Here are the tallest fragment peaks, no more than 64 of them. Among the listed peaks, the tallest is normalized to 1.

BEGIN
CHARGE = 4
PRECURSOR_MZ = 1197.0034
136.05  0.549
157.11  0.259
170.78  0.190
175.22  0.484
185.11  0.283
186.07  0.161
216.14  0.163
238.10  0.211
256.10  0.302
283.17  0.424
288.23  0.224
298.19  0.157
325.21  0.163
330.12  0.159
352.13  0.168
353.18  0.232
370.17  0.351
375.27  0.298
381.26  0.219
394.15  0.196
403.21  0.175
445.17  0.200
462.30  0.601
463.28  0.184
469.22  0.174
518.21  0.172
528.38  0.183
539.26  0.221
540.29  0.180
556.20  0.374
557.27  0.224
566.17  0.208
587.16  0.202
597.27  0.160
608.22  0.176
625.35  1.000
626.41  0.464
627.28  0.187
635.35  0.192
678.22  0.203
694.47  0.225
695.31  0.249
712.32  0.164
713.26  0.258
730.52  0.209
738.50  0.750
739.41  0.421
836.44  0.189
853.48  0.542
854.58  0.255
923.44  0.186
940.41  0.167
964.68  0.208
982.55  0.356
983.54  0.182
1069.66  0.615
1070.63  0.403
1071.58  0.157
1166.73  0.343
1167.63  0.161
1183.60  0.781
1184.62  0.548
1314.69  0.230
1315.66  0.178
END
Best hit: unknown
Measured neutral mass: 4783.984 Da

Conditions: Sampled organism(s): Mus musculus. Measurements were performed with Orbitrap Fusion Lumos as the instrument. Fragment m/z values are accurate only to about 0.5.